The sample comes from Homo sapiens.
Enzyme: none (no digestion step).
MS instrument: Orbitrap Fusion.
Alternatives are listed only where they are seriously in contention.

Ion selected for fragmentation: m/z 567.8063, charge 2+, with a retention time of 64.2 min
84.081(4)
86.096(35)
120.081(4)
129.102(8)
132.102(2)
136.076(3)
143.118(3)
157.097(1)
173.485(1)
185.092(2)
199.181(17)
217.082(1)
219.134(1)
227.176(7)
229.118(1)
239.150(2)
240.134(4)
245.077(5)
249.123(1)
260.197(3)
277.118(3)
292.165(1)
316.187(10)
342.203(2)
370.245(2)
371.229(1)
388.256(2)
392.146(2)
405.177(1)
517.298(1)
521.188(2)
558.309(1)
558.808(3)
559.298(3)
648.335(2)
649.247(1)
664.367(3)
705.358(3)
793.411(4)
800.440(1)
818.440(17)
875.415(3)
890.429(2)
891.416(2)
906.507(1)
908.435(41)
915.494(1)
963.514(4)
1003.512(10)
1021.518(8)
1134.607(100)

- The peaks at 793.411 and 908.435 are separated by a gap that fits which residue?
  The match is aspartate (D): gap 115.024, residue mass 115.027.

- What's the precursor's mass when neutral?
  Taking the proton mass 1.00728 off the m/z and then multiplying by 2 gives 1133.598 Da.

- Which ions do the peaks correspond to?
  84.081 (immonium K-NH3), 86.096 (immonium L/I), 120.081 (immonium F), 132.102 (y1), 199.181 (a2), 217.082 (int DE-CO), 227.176 (b2), 229.118 (int ID), 245.077 (int DE), 249.123 (int EF-CO), 260.197 (y2), 277.118 (int EF), 342.203 (b3), 370.245 (y3-H2O), 371.229 (y3-NH3), 388.256 (y3), 392.146 (int DEF), 405.177 (int FEQ), 517.298 (y4), 521.188 (int DEFE), 559.298 (precursor-NH3++), 664.367 (y5), 793.411 (y6), 875.415 (b7), 890.429 (y7-H2O), 891.416 (y7-NH3), 908.435 (y7), 1003.512 (b8), 1021.518 (y8), 1134.607 (precursor)

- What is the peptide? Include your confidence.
  IIDEFEQKL (99%)
Likely co-fragmented peptide: GIYKQDLPSL/2 at m/z 567.31, with 219.134 (y2), 316.187 (y3), 705.358 (b6), 818.440 (b7), 915.494 (b8), 963.514 (y8)